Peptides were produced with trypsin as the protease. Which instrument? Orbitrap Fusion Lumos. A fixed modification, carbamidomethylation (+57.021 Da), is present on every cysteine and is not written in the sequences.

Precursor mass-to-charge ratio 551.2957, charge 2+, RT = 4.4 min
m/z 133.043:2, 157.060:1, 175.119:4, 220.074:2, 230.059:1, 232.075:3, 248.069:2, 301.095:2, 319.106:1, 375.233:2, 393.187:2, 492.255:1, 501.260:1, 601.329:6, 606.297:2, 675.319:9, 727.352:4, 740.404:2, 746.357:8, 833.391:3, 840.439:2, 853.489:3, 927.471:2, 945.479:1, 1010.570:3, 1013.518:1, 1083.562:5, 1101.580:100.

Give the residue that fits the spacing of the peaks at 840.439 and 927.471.
The two peaks differ by 87.032; this matches serine (S), residue mass 87.032.

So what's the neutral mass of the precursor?
A neutral mass of 1100.577 Da follows from (m/z − 1.00728) × 2.

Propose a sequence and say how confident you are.
ACIRPEISR - 0.99

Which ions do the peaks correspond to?
precursor: 1101.580
y5: 601.329
b6: 727.352
y1: 175.119
y7-NH3: 853.489
b2: 232.075
y6-NH3: 740.404
imm. C(cam): 133.043
b8: 927.471
y3: 375.233
b7: 840.439
b4: 501.260
y8-NH3: 1013.518

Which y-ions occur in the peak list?
y1, y3 and y5.